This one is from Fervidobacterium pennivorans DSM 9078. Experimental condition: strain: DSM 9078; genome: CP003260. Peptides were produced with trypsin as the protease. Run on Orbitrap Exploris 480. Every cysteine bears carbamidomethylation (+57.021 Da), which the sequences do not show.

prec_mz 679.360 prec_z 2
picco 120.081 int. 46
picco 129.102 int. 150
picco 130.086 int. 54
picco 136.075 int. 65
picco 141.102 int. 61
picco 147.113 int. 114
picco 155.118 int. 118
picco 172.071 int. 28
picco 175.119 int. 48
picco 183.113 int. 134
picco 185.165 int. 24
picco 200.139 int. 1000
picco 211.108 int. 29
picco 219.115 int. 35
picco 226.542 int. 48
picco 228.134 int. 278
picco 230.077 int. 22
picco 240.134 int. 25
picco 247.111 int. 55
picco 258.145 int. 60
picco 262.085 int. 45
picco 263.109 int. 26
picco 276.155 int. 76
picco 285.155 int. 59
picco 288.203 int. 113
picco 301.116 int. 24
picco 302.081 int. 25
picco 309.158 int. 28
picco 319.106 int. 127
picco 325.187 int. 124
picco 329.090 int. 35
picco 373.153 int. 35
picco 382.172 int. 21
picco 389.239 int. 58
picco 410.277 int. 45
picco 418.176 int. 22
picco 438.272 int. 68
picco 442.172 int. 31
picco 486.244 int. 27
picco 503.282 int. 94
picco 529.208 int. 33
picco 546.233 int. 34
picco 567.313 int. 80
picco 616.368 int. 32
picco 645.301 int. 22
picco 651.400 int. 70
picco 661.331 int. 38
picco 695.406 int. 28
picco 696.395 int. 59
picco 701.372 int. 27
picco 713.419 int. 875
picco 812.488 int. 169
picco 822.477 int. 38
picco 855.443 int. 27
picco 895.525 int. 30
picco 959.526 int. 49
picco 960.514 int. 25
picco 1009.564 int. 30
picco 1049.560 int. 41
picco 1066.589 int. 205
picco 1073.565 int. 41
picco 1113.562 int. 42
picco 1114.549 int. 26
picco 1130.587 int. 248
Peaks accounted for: 147.113: y1 +K, 276.155: y2 +E, 389.239: y3 +I, 503.282: y4 +N, 616.368: y5 +L, 713.419: y6 +P, 812.488: y7 +V, 959.526: y8 +M[Oxidation], 1073.565: y9 +N, 1130.587: y10 +G, 228.134: b2 +NI, 285.155: b3 +G, 546.233: b5 +NM[Oxidation], 645.301: b6 +V, 855.443: b8 +PL, 129.102: y1-H2O, 130.086: y1-NH3, 258.145: y2-H2O, 695.406: y6-H2O, 696.395: y6-NH3, 895.525: y8-CH4SO, 1009.564: y9-CH4SO, 1066.589: y10-CH4SO, 1113.562: y10-NH3, 211.108: b2-NH3, 382.172: b4-NH3, 529.208: b5-NH3, 200.139: a2, 172.071: internal GN, 219.115: internal M[Oxidation]V-CO, 247.111: internal M[Oxidation]V, 262.085: internal NM[Oxidation], 319.106: internal GNM[Oxidation], 325.187: internal PLN, 418.176: internal GNM[Oxidation]V, 438.272: internal PLNI, 567.313: internal PLNIE
Call: NIGNM[Oxidation]VPLNIEK, high
Calculated monoisotopic mass: 1356.7071 Da
Share of listed intensity explained: 78%
Bond coverage: 10 of 11
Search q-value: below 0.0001
Protein's organism: Fervidobacterium pennivorans
Observed mass: 1356.705 Da
Order taken from the database: N1-I2